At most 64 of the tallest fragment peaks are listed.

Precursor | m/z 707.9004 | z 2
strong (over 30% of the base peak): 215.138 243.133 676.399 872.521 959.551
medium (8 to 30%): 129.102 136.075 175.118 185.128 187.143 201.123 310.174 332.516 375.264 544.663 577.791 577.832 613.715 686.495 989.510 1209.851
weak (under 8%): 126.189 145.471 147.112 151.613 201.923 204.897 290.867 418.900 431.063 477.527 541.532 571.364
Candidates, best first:
1. LEVNSPVPVGLYK - 99%
Modified residues: none
Calculated mass: 1413.7868 Da
Mass error: -0.4 ppm
Backbone bonds with an ion: 6 of 12
Explained peaks: 129.102 [y1-H2O], 136.075 [imm Y], 147.112 [y1], 215.138 [a2], 243.133 [b2], 310.174 [y2], 577.832 [y11-H2O²⁺], 676.399 [y6], 872.521 [y8], 959.551 [y9]

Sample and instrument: The sample comes from Arabidopsis thaliana. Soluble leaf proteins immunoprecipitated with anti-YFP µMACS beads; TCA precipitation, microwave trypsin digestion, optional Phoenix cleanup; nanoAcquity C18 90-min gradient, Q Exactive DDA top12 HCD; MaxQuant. Sample conditions: strain: Col-0; extract: anti-YFP co-immunoprecipitate. Proteins were proteolysed with trypsin. The experiment used Q Exactive as its mass spectrometer. Multiply charged fragments may be listed at their singly charged m/z, since the data were charge-deconvoluted.